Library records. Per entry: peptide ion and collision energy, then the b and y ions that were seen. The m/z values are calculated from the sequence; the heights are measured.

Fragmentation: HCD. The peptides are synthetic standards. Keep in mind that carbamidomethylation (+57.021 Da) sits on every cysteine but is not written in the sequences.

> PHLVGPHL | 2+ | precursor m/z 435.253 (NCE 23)
132.102 6 y1
235.119 96 b2
269.161 7 y2
348.203 14 b3
366.214 5 y3
369.706 65 b7^2+
386.727 88 y7^2+
423.235 25 y4
447.271 9 b4
504.293 10 b5
522.303 43 y5
601.346 8 b6
635.388 100 y6
738.405 4 b7
772.446 13 y7

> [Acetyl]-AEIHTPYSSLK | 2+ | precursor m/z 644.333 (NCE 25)
147.113 41 y1
243.098 56 b2
260.197 17 y2
347.229 10 y3
356.182 17 b3
466.745 74 y8^2+
493.241 58 b4
523.287 46 y9^2+
587.809 22 y10^2+
594.288 65 b5
694.377 92 y6
795.425 100 y7
932.484 88 y8

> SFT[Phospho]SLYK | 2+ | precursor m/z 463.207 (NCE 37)
147.113 59 y1
235.108 19 b2
310.176 100 y2
416.122 2 b3
423.260 14 y3
510.292 28 y4

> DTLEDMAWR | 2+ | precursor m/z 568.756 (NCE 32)
175.119 17 y1
217.082 30 b2
330.166 4 b3
361.198 14 y2
432.235 18 y3
459.209 2 b4
460.718 2 y7^2+
563.276 46 y4
678.303 83 y5
807.345 100 y6
920.429 48 y7

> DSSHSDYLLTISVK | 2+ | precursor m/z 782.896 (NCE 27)
147.113 31 y1
203.066 2 b2
246.181 21 y2
333.213 64 y3
427.157 51 b4
446.297 21 y4
509.727 5 b9^2+
514.189 30 b5
547.345 35 y5
560.251 14 b10^2+
616.793 2 b11^2+
629.216 24 b6
638.351 100 y11^2+
660.309 10 b12^2+
660.429 23 y6
681.867 51 y12^2+
725.383 50 y13^2+
792.279 23 b7
905.364 35 b8
936.576 22 y8
1018.448 38 b9
1051.603 31 y9
1119.495 16 b10
1138.635 76 y10
1232.579 7 b11
1275.694 6 y11
1319.611 8 b12
1362.726 2 y12
1418.680 2 b13

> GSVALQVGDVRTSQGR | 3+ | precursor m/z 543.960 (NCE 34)
145.061 2 b2
175.119 3 y1
244.129 10 b3
315.166 9 b4
352.694 1 y6^2+
402.228 65 y7^2+
428.250 1 b5
447.231 2 y4
459.741 3 y8^2+
488.252 14 y9^2+
537.786 30 y10^2+
548.279 4 y5
601.815 62 y11^2+
658.357 78 y12^2+
693.876 100 y13^2+
743.410 12 y14^2+
803.448 2 y7

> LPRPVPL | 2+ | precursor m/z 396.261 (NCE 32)
211.144 4 b2
229.155 81 y2
232.653 2 b4^2+
282.187 3 b5^2+
291.192 5 y5^2+
330.713 1 b6^2+
339.719 8 y6^2+
367.245 13 b3
464.298 6 b4
563.366 100 b5
581.377 29 y5
678.430 42 y6

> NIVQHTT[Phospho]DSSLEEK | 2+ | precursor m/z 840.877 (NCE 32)
147.113 27 y1
228.134 100 b2
276.155 42 y2
327.203 46 b3
405.198 20 y3
455.261 9 b4
518.282 14 y4
592.320 16 b5
605.314 8 y5
613.750 17 y10^2+
692.346 38 y6
693.368 24 b6
727.314 24 y12^2+
807.373 24 y7
989.409 10 b8
1089.435 8 y9
1226.494 26 y10
1276.557 7 b11
1405.599 8 b12
1534.642 10 b13

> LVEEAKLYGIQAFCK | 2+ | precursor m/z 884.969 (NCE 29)
147.113 49 y1
213.160 77 b2
307.143 78 y2
342.202 16 b3
454.212 44 y3
471.245 17 b4
525.249 25 y4
542.282 41 b5
653.308 20 y5
714.371 15 y12^2+
778.893 21 y13^2+
823.413 84 y7
828.427 14 y14^2+
946.524 24 b8
986.476 100 y8
1099.560 60 y9
1227.655 53 y10
1298.693 18 y11

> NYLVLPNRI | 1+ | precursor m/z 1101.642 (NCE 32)
278.114 38 b2
288.203 7 y2
391.198 100 b3
490.266 67 b4
499.299 37 y4
603.350 13 b5
612.383 14 y5
711.451 7 y6
824.535 5 y7
970.547 22 b8
987.599 5 y8

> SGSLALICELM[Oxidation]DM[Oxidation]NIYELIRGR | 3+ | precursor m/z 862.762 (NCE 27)
145.061 3 b2
175.119 3 y1
232.093 17 b3
232.140 3 y2
345.177 5 b4
416.214 26 b5
453.761 2 y7^2+
529.298 22 b6
640.843 12 y10^2+
642.382 5 b7
698.356 7 y11^2+
771.874 5 y12^2+
828.416 10 y13^2+
892.937 17 y14^2+
931.455 2 b9
972.952 100 y15^2+
1029.495 91 y16^2+
1086.036 75 y17^2+
1121.555 53 y18^2+
1178.097 3 y19^2+
1221.613 2 y20^2+
1280.678 3 y10

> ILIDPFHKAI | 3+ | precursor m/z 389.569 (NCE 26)
132.102 6 y1
203.139 4 y2
227.175 31 b2
308.184 1 y5^2+
331.234 7 y3
356.711 100 y6^2+
414.224 30 y7^2+
455.286 3 b4
468.293 19 y4
470.766 28 y8^2+
527.308 26 y9^2+
615.361 9 y5
712.414 53 y6
827.441 33 y7
940.525 3 y8

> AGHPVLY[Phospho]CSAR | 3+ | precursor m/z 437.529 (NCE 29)
175.119 43 y1
246.156 33 y2
247.113 9 y4^2+
266.125 44 b3
333.188 92 y3
363.178 15 b4
409.683 3 b7^2+
425.170 10 y6^2+
462.246 70 b5
493.219 100 y4
523.230 3 y8^2+
575.330 67 b6
736.248 64 y5
818.360 21 b7
849.332 5 y6
1045.454 3 y8